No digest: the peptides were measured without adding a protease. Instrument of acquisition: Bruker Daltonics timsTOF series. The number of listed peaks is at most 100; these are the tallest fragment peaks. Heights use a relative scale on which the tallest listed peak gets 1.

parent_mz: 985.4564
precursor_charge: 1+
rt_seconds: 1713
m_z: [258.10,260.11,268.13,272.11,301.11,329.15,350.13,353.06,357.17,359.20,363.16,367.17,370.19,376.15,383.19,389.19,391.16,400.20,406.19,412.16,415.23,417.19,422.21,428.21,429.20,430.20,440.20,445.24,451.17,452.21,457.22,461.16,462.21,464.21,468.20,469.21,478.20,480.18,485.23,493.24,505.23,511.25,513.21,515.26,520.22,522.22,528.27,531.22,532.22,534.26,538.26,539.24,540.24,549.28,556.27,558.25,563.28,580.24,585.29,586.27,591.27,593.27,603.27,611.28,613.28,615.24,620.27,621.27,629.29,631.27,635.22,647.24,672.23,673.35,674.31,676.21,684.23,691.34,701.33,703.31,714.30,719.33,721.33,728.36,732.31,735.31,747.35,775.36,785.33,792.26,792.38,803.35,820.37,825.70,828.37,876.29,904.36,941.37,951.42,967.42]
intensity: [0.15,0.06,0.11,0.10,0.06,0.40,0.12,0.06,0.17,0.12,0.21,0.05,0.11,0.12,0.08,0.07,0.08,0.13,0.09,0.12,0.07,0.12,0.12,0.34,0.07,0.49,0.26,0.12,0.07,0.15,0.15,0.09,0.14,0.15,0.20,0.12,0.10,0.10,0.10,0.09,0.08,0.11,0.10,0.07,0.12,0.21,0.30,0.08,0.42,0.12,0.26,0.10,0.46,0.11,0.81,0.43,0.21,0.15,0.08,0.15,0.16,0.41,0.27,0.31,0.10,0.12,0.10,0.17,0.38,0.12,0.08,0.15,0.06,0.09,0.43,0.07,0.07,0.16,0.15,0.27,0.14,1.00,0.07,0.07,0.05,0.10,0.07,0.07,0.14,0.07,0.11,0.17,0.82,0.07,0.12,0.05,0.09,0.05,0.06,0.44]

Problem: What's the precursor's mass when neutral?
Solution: Neutral mass = 1 × (m/z − 1.00728) = 984.449 Da.

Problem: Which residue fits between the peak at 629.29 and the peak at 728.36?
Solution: A gap of 99.07 fits valine (V), residue mass 99.07.

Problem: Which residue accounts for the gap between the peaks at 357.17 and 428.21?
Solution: The distance between the peaks is 71.04, which fits the residue mass of alanine (A), 71.04.

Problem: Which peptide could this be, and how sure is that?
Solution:
1. GEAVAQYTF - 0.99

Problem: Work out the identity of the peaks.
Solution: 258.10 b3; 357.17 b4; 363.16 AQY internal; 428.21 b5; 430.20 y3; 464.21 AQYT internal; 528.27 a6; 538.26 b6-H2O; 539.24 b6-NH3; 540.24 y4-H2O; 556.27 b6; 558.25 y4; 611.28 y5-H2O; 629.29 y5; 691.34 a7; 701.33 b7-H2O; 719.33 b7; 728.36 y6; 792.38 a8; 803.35 b8-NH3; 820.37 b8; 967.42 precursor-H2O

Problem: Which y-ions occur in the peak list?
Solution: y3, y4, y5 and y6.

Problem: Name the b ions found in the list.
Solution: b3, b4, b5, b6, b7 and b8.

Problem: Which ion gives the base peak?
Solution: The peak at m/z 719.33 belongs to b7, i.e. the first 7 residues (GEAVAQY), charge 1+.

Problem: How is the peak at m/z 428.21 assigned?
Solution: The identity of the m/z 428.21 peak is b5: the first 5 residues (GEAVA), charge 1+.